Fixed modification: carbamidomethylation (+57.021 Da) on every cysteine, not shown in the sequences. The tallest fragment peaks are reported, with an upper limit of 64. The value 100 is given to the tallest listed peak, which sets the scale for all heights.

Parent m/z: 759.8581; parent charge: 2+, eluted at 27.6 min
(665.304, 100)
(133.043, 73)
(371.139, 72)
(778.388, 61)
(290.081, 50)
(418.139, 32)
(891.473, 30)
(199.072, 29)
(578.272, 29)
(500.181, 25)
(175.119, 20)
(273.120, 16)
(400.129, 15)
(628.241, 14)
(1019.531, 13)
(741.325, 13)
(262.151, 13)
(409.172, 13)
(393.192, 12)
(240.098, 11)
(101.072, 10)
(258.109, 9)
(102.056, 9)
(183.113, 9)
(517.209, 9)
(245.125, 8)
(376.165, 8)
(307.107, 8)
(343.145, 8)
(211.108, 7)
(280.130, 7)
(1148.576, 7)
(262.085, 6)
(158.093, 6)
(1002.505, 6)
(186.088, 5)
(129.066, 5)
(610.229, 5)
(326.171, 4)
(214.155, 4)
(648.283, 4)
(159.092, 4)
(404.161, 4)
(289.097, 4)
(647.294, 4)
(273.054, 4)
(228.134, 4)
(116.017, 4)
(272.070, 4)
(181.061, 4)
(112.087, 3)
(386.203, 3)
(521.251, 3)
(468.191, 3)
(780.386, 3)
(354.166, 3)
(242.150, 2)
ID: (-17.03)-QVCEQLISGQMSR
Confidence: 99%
Alternative assignments: none
Modifications: cyclisation to pyroglutamate on the N-terminus
Elemental formula: C61H103N19O22S2
Calculated monoisotopic mass: 1517.6966 Da
Mass error: +3.3 ppm
Share of listed intensity explained: 88%
Bond coverage: 11 of 12
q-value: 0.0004
Organism: Mus musculus
Neutral mass: 1517.702 Da
Fragment annotation: y6+ at 665.304, C(cam) immonium at 133.043, b3+ at 371.139, y7+ at 778.388, int. CE at 290.081, int. CEQ at 418.139, y8+ at 891.473, y5+ at 578.272, b4+ at 500.181, y1+ at 175.119, int. SGQ at 273.120, int. CEQ-H2O at 400.129, b5+ at 628.241, y9+ at 1019.531, b6+ at 741.325, y2+ at 262.151, y3+ at 393.192, int. EQ-H2O at 240.098, Q immonium at 101.072, int. EQ at 258.109, E immonium at 102.056, a2+ at 183.113, int. VCEQ at 517.209, y2-NH3+ at 245.125, y3-NH3+ at 376.165, a3+ at 343.145, b2+ at 211.108, y10+ at 1148.576, int. CE-CO at 262.085, y1-NH3+ at 158.093, y9-NH3+ at 1002.505, int. GQ at 186.088, b5-H2O+ at 610.229, int. QL-CO at 214.155, y6-NH3+ at 648.283, int. SGQM at 404.161, y6-H2O+ at 647.294, int. CE-H2O at 272.070, R-NH3 immonium at 112.087, int. ISGQ at 386.203, y4+ at 521.251, int. QL at 242.150

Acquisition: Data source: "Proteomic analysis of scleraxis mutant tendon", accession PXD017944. This one is from Mus musculus. Sample conditions: material: plantaris tendon; genotype: scleraxis mutant; treatment: mechanical overload; time: 14 days overload; extract: 4 M guanidine-HCl soluble fraction. Proteolysis: trypsin. Recorded on Q Exactive.